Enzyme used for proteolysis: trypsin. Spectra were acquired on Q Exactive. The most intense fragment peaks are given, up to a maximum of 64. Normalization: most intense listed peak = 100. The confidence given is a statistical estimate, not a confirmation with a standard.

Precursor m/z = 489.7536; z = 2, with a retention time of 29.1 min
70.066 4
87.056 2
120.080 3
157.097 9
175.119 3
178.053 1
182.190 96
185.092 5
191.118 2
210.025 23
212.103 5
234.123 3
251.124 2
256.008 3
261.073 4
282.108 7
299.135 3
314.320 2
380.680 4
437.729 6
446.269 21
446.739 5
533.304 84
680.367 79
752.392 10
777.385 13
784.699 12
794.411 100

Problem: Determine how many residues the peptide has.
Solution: Its length is 9 residues.

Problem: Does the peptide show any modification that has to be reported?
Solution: No, none to report.

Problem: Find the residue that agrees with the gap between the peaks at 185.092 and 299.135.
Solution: A difference of 114.043 is observed; it matches asparagine (N), residue mass 114.043.

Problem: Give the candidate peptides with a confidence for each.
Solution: SPNFSGTLR - 0.99

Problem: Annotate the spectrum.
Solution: 175.119 y1, 446.269 y4, 533.304 y5, 680.367 y6, 794.411 y7, 185.092 b2, 299.135 b3, 777.385 y7-NH3, 437.729 y8-NH3 2+, 282.108 b3-NH3, 157.097 a2, 212.103 int(PN), 70.066 imm P, 87.056 imm N, 120.080 imm F

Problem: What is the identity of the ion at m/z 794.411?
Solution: The peak at m/z 794.411 is y7: the last 7 residues (NFSGTLR), charge 1+.